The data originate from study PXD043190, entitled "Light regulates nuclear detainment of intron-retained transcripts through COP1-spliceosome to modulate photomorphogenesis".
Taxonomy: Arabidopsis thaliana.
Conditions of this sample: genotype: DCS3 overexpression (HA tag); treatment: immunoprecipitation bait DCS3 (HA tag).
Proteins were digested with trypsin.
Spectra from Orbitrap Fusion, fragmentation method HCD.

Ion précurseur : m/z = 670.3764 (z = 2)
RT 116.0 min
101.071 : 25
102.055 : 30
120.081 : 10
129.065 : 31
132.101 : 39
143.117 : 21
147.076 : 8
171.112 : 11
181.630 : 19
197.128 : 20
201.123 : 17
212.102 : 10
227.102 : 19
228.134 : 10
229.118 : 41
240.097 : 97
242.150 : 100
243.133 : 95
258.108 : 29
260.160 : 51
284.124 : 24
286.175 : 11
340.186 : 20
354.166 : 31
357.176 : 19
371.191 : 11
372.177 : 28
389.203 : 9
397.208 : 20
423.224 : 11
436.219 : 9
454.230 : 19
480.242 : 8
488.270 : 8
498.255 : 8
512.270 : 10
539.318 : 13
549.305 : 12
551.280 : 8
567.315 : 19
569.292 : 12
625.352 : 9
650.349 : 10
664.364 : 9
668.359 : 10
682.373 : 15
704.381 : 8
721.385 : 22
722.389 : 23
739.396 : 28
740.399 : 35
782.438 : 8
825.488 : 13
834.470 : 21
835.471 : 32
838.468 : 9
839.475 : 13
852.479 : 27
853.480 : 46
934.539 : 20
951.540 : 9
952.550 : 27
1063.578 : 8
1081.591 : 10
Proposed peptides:
1. GLGPELTAIVEQL (secure)
PTMs: none; Error: -0.9 ppm; Matched intensity: 53%; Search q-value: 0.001; Measured neutral mass: 1338.738 Da; Specificity: one end was not made by the enzyme
Fragment matches: {"101.071": "Imm-Q", "102.055": "Imm-E", "132.101": "y1", "143.117": "a2", "171.112": "b2", "228.134": "b3", "242.150": "y2-H2O", "243.133": "y2-NH3", "260.160": "y2", "284.124": "int. GPE", "286.175": "int. LTA", "340.186": "int. PEL", "357.176": "int. VEQ", "371.191": "y3-H2O", "372.177": "y3-NH3", "389.203": "y3", "397.208": "int. LGPE", "436.219": "b5-H2O", "454.230": "b5", "488.270": "y4", "512.270": "int. PELTA", "539.318": "a6", "549.305": "b6-H2O", "567.315": "b6", "625.352": "int. PELTAI", "650.349": "b7-H2O", "668.359": "b7", "721.385": "b8-H2O", "739.396": "b8", "834.470": "b9-H2O", "852.479": "b9", "951.540": "b10"}